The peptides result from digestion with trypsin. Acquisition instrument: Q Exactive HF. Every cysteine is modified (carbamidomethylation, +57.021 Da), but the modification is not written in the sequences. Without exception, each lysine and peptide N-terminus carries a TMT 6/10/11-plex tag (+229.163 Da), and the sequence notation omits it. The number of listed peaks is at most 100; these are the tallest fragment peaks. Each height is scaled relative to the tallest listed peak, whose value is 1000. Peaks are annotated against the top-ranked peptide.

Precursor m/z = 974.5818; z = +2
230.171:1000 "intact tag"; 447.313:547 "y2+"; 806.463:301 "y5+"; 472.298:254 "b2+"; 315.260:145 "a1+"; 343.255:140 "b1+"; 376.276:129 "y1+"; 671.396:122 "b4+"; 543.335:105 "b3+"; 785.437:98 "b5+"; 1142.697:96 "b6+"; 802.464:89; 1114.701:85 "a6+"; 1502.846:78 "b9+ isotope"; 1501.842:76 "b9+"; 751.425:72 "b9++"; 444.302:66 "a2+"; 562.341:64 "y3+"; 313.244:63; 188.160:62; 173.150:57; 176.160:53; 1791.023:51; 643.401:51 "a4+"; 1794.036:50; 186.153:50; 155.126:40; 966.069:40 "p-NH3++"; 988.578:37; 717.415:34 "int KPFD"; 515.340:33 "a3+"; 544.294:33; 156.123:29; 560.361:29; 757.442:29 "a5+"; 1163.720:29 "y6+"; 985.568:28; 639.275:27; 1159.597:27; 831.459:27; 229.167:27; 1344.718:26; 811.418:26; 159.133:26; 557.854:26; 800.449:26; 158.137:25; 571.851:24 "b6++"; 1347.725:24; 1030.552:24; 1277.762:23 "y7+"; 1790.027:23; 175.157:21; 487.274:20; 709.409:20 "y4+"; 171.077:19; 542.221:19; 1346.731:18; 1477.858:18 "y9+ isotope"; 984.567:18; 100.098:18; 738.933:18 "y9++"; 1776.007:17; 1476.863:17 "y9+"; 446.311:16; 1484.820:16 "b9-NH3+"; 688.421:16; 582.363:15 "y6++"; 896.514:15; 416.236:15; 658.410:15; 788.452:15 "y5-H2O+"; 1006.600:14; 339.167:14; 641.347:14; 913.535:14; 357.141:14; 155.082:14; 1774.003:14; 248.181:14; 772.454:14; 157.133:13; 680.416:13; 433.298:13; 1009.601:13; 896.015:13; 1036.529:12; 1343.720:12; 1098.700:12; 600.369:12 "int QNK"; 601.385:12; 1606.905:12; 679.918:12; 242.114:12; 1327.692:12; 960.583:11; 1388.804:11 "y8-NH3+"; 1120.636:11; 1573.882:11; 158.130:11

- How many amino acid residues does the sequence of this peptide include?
  Residues: 11.

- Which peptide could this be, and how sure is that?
  IEAQNKPFDAK
Estimated probability: 0.99
Other contenders: none found

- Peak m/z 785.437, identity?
  mz=785.437; ion=b5+; description=the first 5 residues (IEAQN), charge 1+